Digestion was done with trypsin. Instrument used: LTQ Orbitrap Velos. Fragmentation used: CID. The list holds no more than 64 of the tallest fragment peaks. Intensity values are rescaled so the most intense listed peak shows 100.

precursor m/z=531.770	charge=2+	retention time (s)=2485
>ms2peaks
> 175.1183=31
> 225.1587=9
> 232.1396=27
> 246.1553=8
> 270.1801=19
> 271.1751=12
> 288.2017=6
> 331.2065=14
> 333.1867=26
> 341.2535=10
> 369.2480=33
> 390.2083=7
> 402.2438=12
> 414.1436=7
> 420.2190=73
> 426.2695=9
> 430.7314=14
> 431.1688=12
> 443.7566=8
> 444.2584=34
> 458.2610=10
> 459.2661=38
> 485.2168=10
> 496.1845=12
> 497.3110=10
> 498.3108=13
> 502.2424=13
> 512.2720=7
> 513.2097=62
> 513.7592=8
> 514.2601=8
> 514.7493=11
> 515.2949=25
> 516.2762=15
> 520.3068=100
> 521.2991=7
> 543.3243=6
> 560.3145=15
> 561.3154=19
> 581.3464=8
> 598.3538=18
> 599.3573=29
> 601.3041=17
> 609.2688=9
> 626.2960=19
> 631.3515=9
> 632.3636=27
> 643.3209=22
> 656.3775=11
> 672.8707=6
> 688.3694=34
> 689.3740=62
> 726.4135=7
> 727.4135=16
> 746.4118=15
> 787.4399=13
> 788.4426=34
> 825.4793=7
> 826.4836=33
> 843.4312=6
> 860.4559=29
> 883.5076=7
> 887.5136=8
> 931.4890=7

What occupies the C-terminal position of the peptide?
R, that is, arginine.

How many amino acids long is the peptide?
Its length is 10 residues.

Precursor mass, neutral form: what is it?
Computed: 1061.525 Da. Method: (m/z − 1.00728) × 2.

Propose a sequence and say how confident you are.
MANNVLSSAR (confidence 99%)

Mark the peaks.
175.1183 (y1) | 246.1553 (y2) | 333.1867 (y3) | 420.2190 (y4) | 746.4118 (y7) | 860.4559 (y8) | 430.7314 (y8^2) | 931.4890 (y9) | 431.1688 (b4) | 643.3209 (b6) | 515.2949 (y5-18) | 516.2762 (y5-17) | 843.4312 (y8-17) | 414.1436 (b4-17) | 513.2097 (b5-17) | 626.2960 (b6-17)

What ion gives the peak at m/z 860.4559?
The peak at m/z 860.4559 comes from y8, that is, the last 8 residues (NNVLSSAR), charge 1+.

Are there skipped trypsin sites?
No missed sites.